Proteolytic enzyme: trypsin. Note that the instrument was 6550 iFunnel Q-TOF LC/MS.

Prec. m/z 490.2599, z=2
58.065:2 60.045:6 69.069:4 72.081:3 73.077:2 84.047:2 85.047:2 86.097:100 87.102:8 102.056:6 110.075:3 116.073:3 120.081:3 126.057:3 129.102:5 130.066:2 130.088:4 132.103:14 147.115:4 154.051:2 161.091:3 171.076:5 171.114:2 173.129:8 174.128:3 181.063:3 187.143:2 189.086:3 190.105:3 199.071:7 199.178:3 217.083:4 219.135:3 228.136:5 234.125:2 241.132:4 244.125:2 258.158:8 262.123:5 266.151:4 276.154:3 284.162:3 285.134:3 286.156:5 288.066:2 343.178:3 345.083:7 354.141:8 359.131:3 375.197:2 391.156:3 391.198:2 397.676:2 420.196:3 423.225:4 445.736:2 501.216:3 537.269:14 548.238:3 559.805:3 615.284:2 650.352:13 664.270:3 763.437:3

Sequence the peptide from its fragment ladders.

The precursor ion at m/z 490.2599 carries charge 2+, so its neutral mass is 978.505 Da.

The y series goes from the C-terminus, and its starting value is water plus a proton (19.018):
y1 147.115: +128.097 = K
y2 276.154: +129.039 = E
y3 423.225: +147.071 = F
y4 537.269: +114.044 = N
y5 650.352: +113.083 = L/I
y6 763.437: +113.085 = L/I
MH+ - last y ion: 216.08 = possibly C + L/I, or D + T, or E + S (order not shown)

The steps fix [gap 216.08]LLNFEK, where a mass stands for residues that they leave open. Leu and Ile weigh the same, so both are written L.

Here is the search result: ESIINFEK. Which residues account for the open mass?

The gap of 216.08 is ES, calculated 216.075.
The whole peptide comes to 978.502 Da, against 978.505 measured.

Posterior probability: 99%
Identified fragments: imm. S = 60.045; imm. L/I = 86.097; imm. L/I 13C = 87.102; a1 = 102.056; imm. F = 120.081; y1-H2O = 129.102; y1-NH3 = 130.088; y1 = 147.115; a2 = 189.086; b2-H2O = 199.071; b2 = 217.083; IN internal = 228.136; y2 = 276.154; y3 = 423.225; y4 = 537.269; y5 = 650.352; y6 = 763.437